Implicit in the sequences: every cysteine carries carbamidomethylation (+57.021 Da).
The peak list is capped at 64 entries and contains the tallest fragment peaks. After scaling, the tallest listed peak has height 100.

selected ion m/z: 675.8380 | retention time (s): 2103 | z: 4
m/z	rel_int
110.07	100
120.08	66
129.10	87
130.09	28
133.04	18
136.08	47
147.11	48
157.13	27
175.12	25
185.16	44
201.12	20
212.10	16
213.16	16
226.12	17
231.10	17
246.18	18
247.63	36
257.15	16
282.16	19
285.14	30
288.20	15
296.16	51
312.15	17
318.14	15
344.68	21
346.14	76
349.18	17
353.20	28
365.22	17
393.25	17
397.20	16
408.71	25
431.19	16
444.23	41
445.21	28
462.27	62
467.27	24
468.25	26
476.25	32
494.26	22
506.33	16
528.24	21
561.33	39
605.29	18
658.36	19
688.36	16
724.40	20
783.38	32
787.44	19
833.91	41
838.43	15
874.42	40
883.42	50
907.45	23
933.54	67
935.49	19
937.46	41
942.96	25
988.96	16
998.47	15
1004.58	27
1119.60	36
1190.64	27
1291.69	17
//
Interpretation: HKMPPPQAFTCNTADAPSKDIFVK
Probability: 99%
Modified residues: only the fixed ones
Theoretical neutral mass: 2699.3200 Da
Bonds covered: 17 of 23
Organism: Homo sapiens
Fragment assignments: 147.11 [y1], 246.18 [y2], 393.25 [y3], 506.33 [y4], 933.54 [y8], 467.27 [y8^2+], 1004.58 [y9], 1119.60 [y10], 1190.64 [y11], 1291.69 [y12], 783.38 [y14^2+], 833.91 [y15^2+], 907.45 [y16^2+], 605.29 [y16^3+], 942.96 [y17^2+], 397.20 [b3], 494.26 [b4], 247.63 [b4^2+], 296.16 [b5^2+], 688.36 [b6], 344.68 [b6^2+], 408.71 [b7^2+], 444.23 [b8^2+], 129.10 [y1-H2O], 130.09 [y1-NH3], 998.47 [y18-NH3^2+], 476.25 [b4-H2O], 226.12 [internal PQ], 110.07 [Imm-H], 120.08 [Imm-F], 133.04 [Imm-C(cam)]

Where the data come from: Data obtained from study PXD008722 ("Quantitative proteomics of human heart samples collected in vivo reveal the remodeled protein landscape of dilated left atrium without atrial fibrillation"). The sample was taken from Homo sapiens. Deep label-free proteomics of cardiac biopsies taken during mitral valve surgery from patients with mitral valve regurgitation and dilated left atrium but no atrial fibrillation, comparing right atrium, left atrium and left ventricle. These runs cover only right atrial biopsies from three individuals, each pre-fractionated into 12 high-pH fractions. Conditions of this sample: material: right atrium biopsy; clinical group: mitral valve regurgitation; fraction: 11. The proteins had been digested by trypsin. Measured on Q Exactive (HCD).